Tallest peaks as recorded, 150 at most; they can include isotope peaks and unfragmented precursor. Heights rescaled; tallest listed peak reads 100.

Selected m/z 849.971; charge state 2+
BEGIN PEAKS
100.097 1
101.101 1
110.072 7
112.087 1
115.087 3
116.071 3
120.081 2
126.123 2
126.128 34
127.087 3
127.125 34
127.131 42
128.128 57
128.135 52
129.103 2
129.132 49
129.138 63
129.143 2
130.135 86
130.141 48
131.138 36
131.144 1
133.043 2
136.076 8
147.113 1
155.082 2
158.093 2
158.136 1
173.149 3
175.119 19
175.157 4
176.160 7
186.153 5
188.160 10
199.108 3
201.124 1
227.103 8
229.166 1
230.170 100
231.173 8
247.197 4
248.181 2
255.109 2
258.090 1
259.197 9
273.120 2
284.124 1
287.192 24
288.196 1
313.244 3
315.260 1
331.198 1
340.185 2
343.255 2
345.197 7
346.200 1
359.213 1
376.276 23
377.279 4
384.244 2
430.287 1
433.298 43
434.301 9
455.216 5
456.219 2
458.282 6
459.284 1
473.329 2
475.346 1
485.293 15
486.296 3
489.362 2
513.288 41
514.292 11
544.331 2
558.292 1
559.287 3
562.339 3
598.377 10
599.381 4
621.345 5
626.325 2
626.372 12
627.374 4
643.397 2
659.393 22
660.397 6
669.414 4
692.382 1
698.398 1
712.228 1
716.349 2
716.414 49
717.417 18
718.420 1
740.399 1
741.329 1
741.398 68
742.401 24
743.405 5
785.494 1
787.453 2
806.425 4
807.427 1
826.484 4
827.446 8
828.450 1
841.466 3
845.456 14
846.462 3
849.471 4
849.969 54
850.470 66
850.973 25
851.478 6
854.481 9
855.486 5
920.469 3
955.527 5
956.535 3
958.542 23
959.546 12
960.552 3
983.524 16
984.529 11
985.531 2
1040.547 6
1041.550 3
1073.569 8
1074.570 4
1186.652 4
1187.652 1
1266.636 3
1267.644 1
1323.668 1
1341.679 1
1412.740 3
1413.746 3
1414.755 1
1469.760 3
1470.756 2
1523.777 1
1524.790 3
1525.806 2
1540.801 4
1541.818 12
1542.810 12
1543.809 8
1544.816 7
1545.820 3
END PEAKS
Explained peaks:
reporter: 126.123
reporter: 126.128
int. GP-CO: 127.087
reporter: 127.125
reporter: 127.131
reporter: 128.128
reporter: 128.135
reporter: 129.132
reporter: 129.138
reporter: 129.143
reporter: 130.135
reporter: 130.141
reporter: 131.138
reporter: 131.144
int. GP: 155.082
int. PE-CO: 199.108
int. PE: 227.103
tag ion: 230.170
tag ion iso1: 231.173
a1: 259.197
int. EGP: 284.124
b1: 287.192
b1 iso1: 288.196
int. PEI: 340.185
y1: 376.276
y1 iso1: 377.279
b2: 384.244
y2: 433.298
y2 iso1: 434.301
int. PEID: 455.216
int. PEID iso1: 456.219
a3: 485.293
a3 iso1: 486.296
b3: 513.288
b3 iso1: 514.292
y3-H2O: 544.331
y3: 562.339
a4: 598.377
a4 iso1: 599.381
b4: 626.372
b4 iso1: 627.374
y4: 659.393
y4 iso1: 660.397
y5-H2O: 698.398
y5: 716.414
y5 iso1: 717.417
y5 iso2: 718.420
b5: 741.398
b5 iso1: 742.401
b5 iso2: 743.405
a6: 826.484
y6-H2O: 827.446
y6-H2O iso1: 828.450
y6: 845.456
y6 iso1: 846.462
p²⁺: 849.969
p²⁺ iso1: 850.470
p²⁺ iso2: 850.973
p²⁺ iso3: 851.478
b6: 854.481
b6 iso1: 855.486
a7: 955.527
a7 iso1: 956.535
y7: 958.542
y7 iso1: 959.546
y7 iso2: 960.552
b7: 983.524
b7 iso1: 984.529
b7 iso2: 985.531
b8: 1040.547
b8 iso1: 1041.550
y8: 1073.569
y8 iso1: 1074.570
y9: 1186.652
y9 iso1: 1187.652
b10: 1266.636
b10 iso1: 1267.644
b11: 1323.668
y11: 1412.740
y11 iso1: 1413.746
y11 iso2: 1414.755
Assignment: (tmt)-GPEIDIEGPEGK(tmt) (0.99)
Formula: C69[13C]8H125N15[15N]2O25; Backbone bonds with an ion: 11 of 11; Protein match: AHNAK nucleoprotein (Ahnak, E9Q616); Residues: 4268-4279; Protein's organism: Mus musculus

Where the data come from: organism=Mus musculus. Sample details: strain: C57BL/6 background; material: tibialis anterior muscle; health: mixed: healthy and Duchenne muscular dystrophy models; time: 80 weeks of age; multiplexed genotypes: wild type, mdx, mdx52 (3 mice each); fraction: IEF fraction 20. Enzyme: trypsin. Run on Q Exactive, fragmented with HCD.